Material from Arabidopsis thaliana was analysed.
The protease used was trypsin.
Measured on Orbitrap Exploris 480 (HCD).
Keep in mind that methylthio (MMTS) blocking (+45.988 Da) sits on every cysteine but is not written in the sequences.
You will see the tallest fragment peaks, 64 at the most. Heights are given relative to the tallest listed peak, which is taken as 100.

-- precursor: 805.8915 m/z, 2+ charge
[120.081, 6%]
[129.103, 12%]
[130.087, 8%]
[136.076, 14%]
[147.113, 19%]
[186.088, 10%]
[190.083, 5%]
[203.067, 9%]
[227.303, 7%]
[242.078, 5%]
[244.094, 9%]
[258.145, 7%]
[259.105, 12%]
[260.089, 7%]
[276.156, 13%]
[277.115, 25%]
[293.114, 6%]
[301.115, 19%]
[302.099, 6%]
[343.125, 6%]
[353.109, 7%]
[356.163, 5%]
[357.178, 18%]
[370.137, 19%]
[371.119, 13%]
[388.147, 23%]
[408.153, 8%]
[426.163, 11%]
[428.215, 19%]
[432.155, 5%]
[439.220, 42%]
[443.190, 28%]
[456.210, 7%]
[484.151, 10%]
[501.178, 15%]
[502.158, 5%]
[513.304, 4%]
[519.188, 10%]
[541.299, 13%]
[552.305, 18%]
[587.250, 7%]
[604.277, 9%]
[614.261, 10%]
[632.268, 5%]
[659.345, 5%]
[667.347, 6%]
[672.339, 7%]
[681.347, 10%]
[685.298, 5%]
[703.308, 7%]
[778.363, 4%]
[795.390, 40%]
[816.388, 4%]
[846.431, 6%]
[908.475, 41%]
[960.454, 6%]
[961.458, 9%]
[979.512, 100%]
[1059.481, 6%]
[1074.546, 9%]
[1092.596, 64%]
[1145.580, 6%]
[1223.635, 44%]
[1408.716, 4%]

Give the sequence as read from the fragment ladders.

Precursor m/z 805.8915, charge 2+, neutral mass 1609.768 Da.

In the y series, reading runs from the C-terminus and begins at water plus a proton (19.018):
y1 147.113: +128.095 = K
y2 276.156: +129.043 = E
y3 439.220: +163.064 = Y
y4 552.305: +113.085 = L/I
y5 681.347: +129.042 = E
y6 795.390: +114.043 = N
y7 908.475: +113.085 = L/I
y8 979.512: +71.037 = A
y9 1092.596: +113.084 = L/I
y10 1223.635: +131.039 = M
y12 1408.716: +185.081 = maybe A + N, or G + Q; order not shown
What remains between the final y ion and the whole peptide (MH+)? 202.06 = maybe A + M, or D + S; order not shown

b series, reading in from the N-terminus, initial value a proton (1.007):
b2 203.067: +202.060 = maybe A + M, or D + S; order not shown
b3 260.089: +57.022 = G
b4 388.147: +128.058 = Q
b5 519.188: +131.041 = M
b6 632.268: +113.080 = L/I
b7 703.308: +71.040 = A
b8 816.388: +113.080 = L/I
b10 1059.481: +243.093 = maybe D + Q, or E + N, or G + W; order not shown

What the steps support is {202.060}GQMLALNELYEK; they leave the rest open. Read L as L or I.

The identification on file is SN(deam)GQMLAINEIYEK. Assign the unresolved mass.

SN(deam) weighs 202.059, for the gap of 202.060.
Whole peptide: calculated 1609.766 Da, measured 1609.768.

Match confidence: 98%
Fragment matches: y_1 (147.113); y_2 (276.156); y_3 (439.220); y_4 (552.305); y_5 (681.347); y_6 (795.390); y_7 (908.475); y_8 (979.512); y_9 (1092.596); y_10 (1223.635); y_12 (1408.716); b_2 (203.067); b_3 (260.089); b_4 (388.147); b_5 (519.188); b_6 (632.268); b_7 (703.308); b_8 (816.388); b_10 (1059.481); y_1-H2O (129.103); y_1-NH3 (130.087); y_2-H2O (258.145); y_6-NH3 (778.363); y_11-H2O++ (667.347); b_3-H2O (242.078); b_4-H2O (370.137); b_4-NH3 (371.119); b_5-H2O (501.178); b_5-NH3 (502.158); b_6-H2O (614.261); b_7-H2O (685.298); a_6 (604.277); int. GQ (186.088); int. NE (244.094); int. YE (293.114); int. N(deam)GQ (301.115); int. INE (357.178); int. AINE (428.215); int. N(deam)GQM (432.155); imm(Y) (136.076)